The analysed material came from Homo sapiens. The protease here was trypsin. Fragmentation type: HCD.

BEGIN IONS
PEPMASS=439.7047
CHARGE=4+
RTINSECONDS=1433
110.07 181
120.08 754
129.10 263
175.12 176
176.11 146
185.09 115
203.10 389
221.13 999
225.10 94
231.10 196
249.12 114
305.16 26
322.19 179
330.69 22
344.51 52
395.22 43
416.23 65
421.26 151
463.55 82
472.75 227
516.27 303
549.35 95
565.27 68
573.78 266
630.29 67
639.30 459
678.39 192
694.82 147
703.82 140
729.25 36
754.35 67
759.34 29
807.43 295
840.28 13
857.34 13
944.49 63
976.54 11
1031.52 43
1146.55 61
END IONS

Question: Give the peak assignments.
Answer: 110.07 [imm H]; 120.08 [imm F]; 175.12 [y1]; 203.10 [internal-TE-28]; 221.13 [a2]; 225.10 [internal-SH]; 231.10 [internal-TE]; 249.12 [b2]; 305.16 [y2-17]; 322.19 [y2]; 330.69 [y5-18^2]; 344.51 [y8^3]; 395.22 [y6-18^2]; 421.26 [y3]; 472.75 [y7^2]; 516.27 [y8^2]; 549.35 [y4]; 565.27 [y9-17^2]; 573.78 [y9^2]; 630.29 [y10-18^2]; 639.30 [y10^2]; 678.39 [y5]; 694.82 [y11-18^2]; 703.82 [y11^2]; 754.35 [y12^2]; 807.43 [y6]; 944.49 [y7]; 1031.52 [y8]; 1146.55 [y9]

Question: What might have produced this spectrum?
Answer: TFTEMDSHEEKVFR (prob. 99%)

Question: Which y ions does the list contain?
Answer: y1, y2, y3, y4, y5, y6, y7, y8, y9, y10, y11 and y12.

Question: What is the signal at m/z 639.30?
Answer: m/z 639.30, ion y10^2, the last 10 residues (MDSHEEKVFR), charge 2+.

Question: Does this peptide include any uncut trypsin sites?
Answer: 1 (after K11).